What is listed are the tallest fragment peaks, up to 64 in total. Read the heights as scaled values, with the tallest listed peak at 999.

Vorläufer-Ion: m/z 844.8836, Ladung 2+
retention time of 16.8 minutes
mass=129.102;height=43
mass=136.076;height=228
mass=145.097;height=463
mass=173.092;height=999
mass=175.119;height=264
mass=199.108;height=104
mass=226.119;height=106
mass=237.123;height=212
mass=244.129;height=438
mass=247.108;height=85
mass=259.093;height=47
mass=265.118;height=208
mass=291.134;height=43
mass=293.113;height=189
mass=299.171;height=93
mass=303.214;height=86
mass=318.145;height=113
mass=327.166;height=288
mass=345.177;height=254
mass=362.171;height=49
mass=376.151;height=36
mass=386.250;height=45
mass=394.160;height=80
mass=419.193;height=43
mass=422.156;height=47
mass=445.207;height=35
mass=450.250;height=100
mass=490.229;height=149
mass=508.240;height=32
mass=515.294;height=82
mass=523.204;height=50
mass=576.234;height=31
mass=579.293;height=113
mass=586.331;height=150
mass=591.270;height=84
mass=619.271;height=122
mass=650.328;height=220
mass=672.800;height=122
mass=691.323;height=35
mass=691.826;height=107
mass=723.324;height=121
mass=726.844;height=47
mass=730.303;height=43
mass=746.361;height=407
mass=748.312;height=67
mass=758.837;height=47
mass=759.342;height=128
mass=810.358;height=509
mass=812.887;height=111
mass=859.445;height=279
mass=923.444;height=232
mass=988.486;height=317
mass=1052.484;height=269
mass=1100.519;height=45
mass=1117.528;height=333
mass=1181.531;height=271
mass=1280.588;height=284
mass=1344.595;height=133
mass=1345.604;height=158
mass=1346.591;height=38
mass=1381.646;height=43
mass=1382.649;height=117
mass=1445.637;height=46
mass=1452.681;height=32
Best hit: TAATYEEIC(+57.02)AEM(+15.99)KR, probability 99%
Precursor mass error: -1.1 ppm | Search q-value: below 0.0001 | Protein: Glyceraldehyde-3-phosphate dehydrogenase (gap, B6ENP0) | Protein's organism: Aliivibrio salmonicida | Order taken from the database: T1-A2
Labelled peaks:
imm. Y	136.076
a_2	145.097
b_2	173.092
y_1	175.119
b_3-H2O	226.119
TY-CO internal	237.123
b_3	244.129
TY-H2O internal	247.108
EE internal	259.093
TY internal	265.118
YE internal	293.113
y_2	303.214
b_4-H2O	327.166
b_4	345.177
TYE-H2O internal	376.151
y_3-CH4SO	386.250
TYE internal	394.160
YEE internal	422.156
y_3	450.250
b_5-H2O	490.229
b_5	508.240
y_4-CH4SO	515.294
TYEE internal	523.204
y_4	579.293
y_5-CH4SO	586.331
y_9(2+)	591.270
b_6-H2O	619.271
y_5	650.328
y_10(2+)	672.800
y_11-CH4SO(2+)	691.323
y_11(2+)	723.324
y_12-CH4SO(2+)	726.844
y_6-CH4SO	746.361
b_7-H2O	748.312
y_12(2+)	758.837
y_6	810.358
p-CH4SO(2+)	812.887
y_7-CH4SO	859.445
y_7	923.444
y_8-CH4SO	988.486
y_8	1052.484
y_9-CH4SO	1117.528
y_9	1181.531
y_10-CH4SO	1280.588
y_10	1344.595
y_10 13C	1345.604
y_11-CH4SO	1381.646
y_11	1445.637
y_12-CH4SO	1452.681

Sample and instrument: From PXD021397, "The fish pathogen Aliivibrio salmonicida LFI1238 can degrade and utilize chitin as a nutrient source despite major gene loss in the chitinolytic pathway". The sample analysed here came from Aliivibrio salmonicida LFI1238. Experimental condition: strain: LFI1238; medium: minimal medium with 1% beta-chitin as sole carbon source; time: mid-exponential phase. Digestion enzyme: trypsin. Instrument used: Q Exactive. Fragmentation used: HCD.